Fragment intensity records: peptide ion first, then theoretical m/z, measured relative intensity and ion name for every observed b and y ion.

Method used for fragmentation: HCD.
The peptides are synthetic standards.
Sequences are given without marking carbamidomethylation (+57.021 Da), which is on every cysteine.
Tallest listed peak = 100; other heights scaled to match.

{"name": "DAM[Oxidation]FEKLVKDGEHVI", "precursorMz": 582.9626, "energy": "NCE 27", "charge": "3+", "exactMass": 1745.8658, "ms2": [[132.102, 14, "y1"], [187.071, 14, "b2"], [231.170, 18, "y2"], [334.107, 9, "b3"], [399.211, 9, "y7^2"], [554.293, 5, "y5"], [569.335, 9, "y10^2"], [597.297, 5, "b10^2"], [610.218, 5, "b5"], [633.856, 9, "y11^2"], [669.320, 18, "y6"], [707.390, 23, "y12^2"], [758.859, 100, "b13^2"], [780.908, 23, "y13^2"], [797.415, 9, "y7"], [808.393, 9, "b14^2"], [851.397, 9, "b7"], [950.465, 9, "b8"]]}

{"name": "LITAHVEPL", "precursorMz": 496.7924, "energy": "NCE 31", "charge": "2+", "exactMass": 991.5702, "ms2": [[132.102, 8, "y1"], [227.175, 17, "b2"], [229.155, 100, "y2"], [536.319, 14, "b5"], [594.325, 6, "y5"], [635.388, 10, "b6"], [665.362, 4, "y6"], [764.430, 34, "b7"], [766.409, 24, "y7"], [879.493, 6, "y8"]]}

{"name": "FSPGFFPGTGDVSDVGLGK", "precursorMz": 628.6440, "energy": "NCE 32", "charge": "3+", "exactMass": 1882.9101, "ms2": [[147.113, 44, "y1"], [204.134, 56, "y2"], [235.108, 30, "b2"], [317.218, 12, "y3"], [374.240, 56, "y4"], [389.182, 5, "b4"], [473.308, 60, "y5"], [536.250, 12, "b5"], [588.335, 19, "y6"], [601.307, 26, "y13^2"], [674.841, 21, "y14^2"], [675.367, 100, "y7"], [748.375, 14, "y15^2"], [774.436, 51, "y8"], [825.412, 5, "y17^2"], [837.393, 35, "b8"], [889.463, 23, "y9"], [938.441, 5, "b9"], [946.484, 21, "y10"], [1047.532, 60, "y11"], [1104.553, 5, "y12"], [1201.606, 12, "y13"]]}

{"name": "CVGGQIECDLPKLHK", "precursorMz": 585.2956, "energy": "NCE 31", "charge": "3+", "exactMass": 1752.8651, "ms2": [[147.113, 38, "y1"], [260.106, 33, "b2"], [284.172, 12, "y2"], [311.705, 3, "y5^2"], [317.128, 12, "b3"], [502.208, 5, "b5"], [505.776, 4, "y8^2"], [570.298, 9, "y9^2"], [615.292, 3, "b6"], [622.404, 43, "y5"], [626.840, 15, "y10^2"], [719.380, 9, "y12^2"], [735.488, 13, "y6"], [747.890, 100, "y13^2"], [804.387, 3, "b14^2"], [850.515, 11, "y7"], [1010.545, 22, "y8"], [1139.588, 25, "y9"], [1252.672, 9, "y10"]]}

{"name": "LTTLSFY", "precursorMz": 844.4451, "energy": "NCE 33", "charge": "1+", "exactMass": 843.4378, "ms2": [[182.081, 26, "y1"], [215.139, 100, "b2"], [316.187, 56, "b3"], [329.150, 70, "y2"], [416.182, 19, "y3"], [429.271, 15, "b4"], [516.303, 26, "b5"], [529.266, 4, "y4"], [663.371, 7, "b6"]]}